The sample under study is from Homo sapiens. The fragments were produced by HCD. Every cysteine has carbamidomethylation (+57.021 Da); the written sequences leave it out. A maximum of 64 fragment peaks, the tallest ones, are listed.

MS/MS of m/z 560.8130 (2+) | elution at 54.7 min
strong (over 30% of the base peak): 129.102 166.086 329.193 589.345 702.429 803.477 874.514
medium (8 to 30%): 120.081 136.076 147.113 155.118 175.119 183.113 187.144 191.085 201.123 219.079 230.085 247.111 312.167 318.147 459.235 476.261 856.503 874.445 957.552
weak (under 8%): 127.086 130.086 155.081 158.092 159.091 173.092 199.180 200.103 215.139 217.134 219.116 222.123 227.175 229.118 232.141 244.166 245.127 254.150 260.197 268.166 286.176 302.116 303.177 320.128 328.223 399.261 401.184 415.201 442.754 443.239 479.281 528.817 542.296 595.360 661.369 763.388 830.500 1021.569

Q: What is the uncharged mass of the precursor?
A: 1119.611 Da; that is (m/z − 1.00728) times 2.

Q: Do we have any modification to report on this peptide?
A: Yes - oxidation on M2.

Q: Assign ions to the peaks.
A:
y1+ 175.119
y2+ 232.141
y3+ 329.193
y4+ 476.261
y5+ 589.345
y6+ 702.429
y7+ 803.477
y8+ 874.514
b2+ 247.111
b3+ 318.147
y1-NH3+ 158.092
y3-NH3+ 312.167
y4-NH3+ 459.235
y8-H2O+ 856.503
y9-CH4SO+ 957.552
b2-CH4SO+ 183.113
b3-CH4SO+ 254.150
b4-H2O+ 401.184
a2+ 219.116
parent-CH4SO++ 528.817
int. PG-CO 127.086
int. PG 155.081
int. AT 173.092
int. TL-CO 187.144
int. M(+15.99)A-CO 191.085
int. LL-CO 199.180
int. TL 215.139
int. FP-CO 217.134
int. M(+15.99)A 219.079
int. LL 227.175
int. FP 245.127
int. ATL-H2O 268.166
int. ATL 286.176
int. M(+15.99)AT-H2O 302.116
int. M(+15.99)AT 320.128
int. TLL 328.223
int. ATLL 399.261
imm. F 120.081

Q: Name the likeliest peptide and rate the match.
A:
#1 VM(+15.99)ATLLFPGR, probability 99%

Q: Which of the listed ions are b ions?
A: b2 and b3.

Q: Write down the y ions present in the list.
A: y1, y2, y3, y4, y5, y6, y7 and y8.

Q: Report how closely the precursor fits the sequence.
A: Taking 560.8128 as the calculated m/z, the error equals +0.4 ppm.